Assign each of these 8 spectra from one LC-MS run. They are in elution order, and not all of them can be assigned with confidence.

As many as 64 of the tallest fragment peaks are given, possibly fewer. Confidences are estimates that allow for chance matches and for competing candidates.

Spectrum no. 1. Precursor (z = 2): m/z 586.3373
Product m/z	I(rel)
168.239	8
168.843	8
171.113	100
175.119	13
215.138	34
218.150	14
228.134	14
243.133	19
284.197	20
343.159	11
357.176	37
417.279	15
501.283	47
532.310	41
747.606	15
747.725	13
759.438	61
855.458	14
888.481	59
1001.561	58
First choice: unidentified
Measured neutral mass: 1170.660 Da

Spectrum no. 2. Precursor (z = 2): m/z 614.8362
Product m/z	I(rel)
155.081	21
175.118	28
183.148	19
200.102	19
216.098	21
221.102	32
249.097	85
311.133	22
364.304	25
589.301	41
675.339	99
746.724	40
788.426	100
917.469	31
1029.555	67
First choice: QAAGIIAQEATR (prob. 0.85)
Backbone bonds with an ion: 4 of 11
Measured neutral mass: 1227.658 Da
Ions assigned: 175.12 [y1] | 200.10 [b2] | 311.13 [b4-17] | 675.34 [y6] | 788.43 [y7] | 1029.56 [y10]

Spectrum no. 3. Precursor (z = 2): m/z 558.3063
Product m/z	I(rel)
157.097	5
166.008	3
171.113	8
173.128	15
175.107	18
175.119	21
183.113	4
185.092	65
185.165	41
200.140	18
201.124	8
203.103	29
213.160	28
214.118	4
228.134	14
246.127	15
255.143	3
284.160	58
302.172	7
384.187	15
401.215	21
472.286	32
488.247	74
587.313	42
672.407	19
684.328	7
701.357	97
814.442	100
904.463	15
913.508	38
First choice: no peptide assigned
Measured neutral mass: 1114.598 Da

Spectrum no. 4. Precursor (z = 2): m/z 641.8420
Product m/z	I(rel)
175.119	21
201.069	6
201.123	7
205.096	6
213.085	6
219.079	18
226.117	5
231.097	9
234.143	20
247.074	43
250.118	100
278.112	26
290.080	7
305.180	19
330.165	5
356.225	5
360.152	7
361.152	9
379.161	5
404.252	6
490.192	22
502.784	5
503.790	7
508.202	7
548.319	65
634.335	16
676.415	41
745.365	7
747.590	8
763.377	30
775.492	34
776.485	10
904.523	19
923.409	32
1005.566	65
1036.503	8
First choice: (cam)-GYTEVKPYLR (prob. 0.65)
Measured neutral mass: 1281.669 Da
Ions assigned: 175.12 [y1] | 213.09 [int TE-18] | 231.10 [int TE] | 250.12 [a2] | 278.11 [b2] | 330.17 [int TEV] | 361.15 [b3-18] | 379.16 [b3] | 490.19 [b4-18] | 508.20 [b4] | 548.32 [y4] | 676.42 [y5] | 775.49 [y6] | 904.52 [y7] | 1005.57 [y8]

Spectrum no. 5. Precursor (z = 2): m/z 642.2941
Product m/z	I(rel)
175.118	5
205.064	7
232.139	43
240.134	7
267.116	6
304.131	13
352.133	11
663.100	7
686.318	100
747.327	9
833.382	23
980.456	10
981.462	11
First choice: VGM(ox)FFPNQN(deam)GR (prob. 0.98)
Backbone bonds with an ion: 5 of 10
Measured neutral mass: 1282.574 Da
Ions assigned: 175.12 [y1] | 205.06 [int GM(ox)] | 232.14 [y2] | 240.13 [b3-64] | 304.13 [b3] | 352.13 [int GM(ox)F] | 686.32 [y6] | 833.38 [y7] | 980.46 [y8] | 981.46 [y8 13C]

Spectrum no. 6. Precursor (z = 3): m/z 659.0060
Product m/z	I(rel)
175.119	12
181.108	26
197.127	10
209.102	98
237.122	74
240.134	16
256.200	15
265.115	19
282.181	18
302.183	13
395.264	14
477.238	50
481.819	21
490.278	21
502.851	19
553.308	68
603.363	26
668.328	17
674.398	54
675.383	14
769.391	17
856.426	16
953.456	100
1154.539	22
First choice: HAPAILAFSNPSTN(deam)SYKR (prob. 0.98)
Backbone bonds with an ion: 11 of 17
Measured neutral mass: 1973.996 Da
Ions assigned: 175.12 [y1] | 181.11 [a2] | 209.10 [b2] | 240.13 [int APA] | 282.18 [int PAI] | 302.18 [b6^2+] | 395.26 [int PAIL] | 477.24 [y8^2+] | 490.28 [b5] | 553.31 [y4] | 603.36 [b6] | 668.33 [y5] | 674.40 [b7] | 769.39 [y6] | 856.43 [y7] | 953.46 [y8] | 1154.54 [y10]

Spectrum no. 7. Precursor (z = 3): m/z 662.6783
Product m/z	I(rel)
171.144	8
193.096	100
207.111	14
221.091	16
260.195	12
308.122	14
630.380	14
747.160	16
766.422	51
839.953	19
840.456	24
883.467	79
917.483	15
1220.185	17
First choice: GYSFTTTAEREIVRDIK (prob. 0.80)
Measured neutral mass: 1985.013 Da
Ions assigned: 193.10 [a2] | 221.09 [b2] | 260.20 [y2] | 308.12 [b3] | 766.42 [y13^2+] | 839.95 [y14^2+] | 840.46 [y14^2+ 13C] | 883.47 [y15^2+]

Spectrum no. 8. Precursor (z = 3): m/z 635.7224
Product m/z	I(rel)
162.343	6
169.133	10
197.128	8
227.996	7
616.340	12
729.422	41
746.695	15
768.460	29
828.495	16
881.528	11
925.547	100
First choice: KIALVQDLVPVLE(me)QVAR (prob. 0.35)
Measured neutral mass: 1904.145 Da
Ions assigned: 169.13 [int VP-28] | 197.13 [int VP] | 616.34 [y5] | 729.42 [y6] | 768.46 [b7] | 828.50 [y7] | 925.55 [y8]

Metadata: Hand-picked colonies rinsed in filtered seawater, collected on 0.2 µm filters and flash frozen; SDS protein extraction, tube-gel trypsin digestion; 4 h C18 nanoLC gradient on a Q Exactive HF, MS1 m/z 380-1280, data-dependent acquisition. Digestion enzyme: trypsin. Data acquired on Q Exactive HF.